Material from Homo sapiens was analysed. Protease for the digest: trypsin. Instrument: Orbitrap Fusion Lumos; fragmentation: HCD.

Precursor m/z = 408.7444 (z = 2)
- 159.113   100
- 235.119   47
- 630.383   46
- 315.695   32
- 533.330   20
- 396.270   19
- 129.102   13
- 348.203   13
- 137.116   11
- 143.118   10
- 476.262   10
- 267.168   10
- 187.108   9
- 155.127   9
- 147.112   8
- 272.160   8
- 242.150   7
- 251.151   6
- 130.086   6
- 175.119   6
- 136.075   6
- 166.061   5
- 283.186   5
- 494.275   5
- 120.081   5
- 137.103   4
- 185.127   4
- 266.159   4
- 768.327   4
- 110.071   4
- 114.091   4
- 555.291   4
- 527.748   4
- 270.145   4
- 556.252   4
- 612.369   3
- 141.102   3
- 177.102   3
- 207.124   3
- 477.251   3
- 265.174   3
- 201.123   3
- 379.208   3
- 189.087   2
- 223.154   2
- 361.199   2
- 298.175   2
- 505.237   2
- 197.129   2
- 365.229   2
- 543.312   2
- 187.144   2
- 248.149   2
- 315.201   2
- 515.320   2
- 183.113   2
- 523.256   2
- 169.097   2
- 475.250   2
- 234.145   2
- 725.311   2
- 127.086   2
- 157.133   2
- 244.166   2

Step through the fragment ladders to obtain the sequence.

Neutral precursor mass: 815.474 Da, from m/z 408.7444 at charge 2+.

y series, reading in from the C-terminus, initial value water plus a proton (19.018):
y1 155.127: +136.109 = K(+8.01)
y2 283.186: +128.059 = Q
y3 396.270: +113.084 = L/I
y4 533.330: +137.060 = H
y5 630.383: +97.053 = P
Difference between MH+ and the last y ion: 186.10 = a gap, perhaps W, or S + V

That gives [gap 186.10]PHLQK[+8.0142]; these steps do not settle the rest. L stands for leucine or isoleucine, which have the same mass.

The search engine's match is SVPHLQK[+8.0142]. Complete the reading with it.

SV accounts for the 186.10 gap (calc. 186.100).
Whole peptide: calculated 815.474 Da, measured 815.474.

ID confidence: very strong
Annotated peaks: y1 +K[+8.0142] (155.127), y2 +Q (283.186), y3 +L (396.270), y4 +H (533.330), y4++ (267.168), y5 +P (630.383), y5++ (315.695), y6++ +V (365.229), b2 +SV (187.108), y1-H2O (137.116), y2-H2O (265.174), y2-NH3 (266.159), y4-H2O (515.320), b2-H2O (169.097), a2 (159.113), int(VP) (197.129), int(PH-CO) (207.124), int(HL-CO) (223.154), int(PH) (235.119), int(LQ) (242.150), int(HL) (251.151), int(PHL) (348.203), int(HLQ) (379.208), int(PHLQ) (476.262), imm. H (110.071)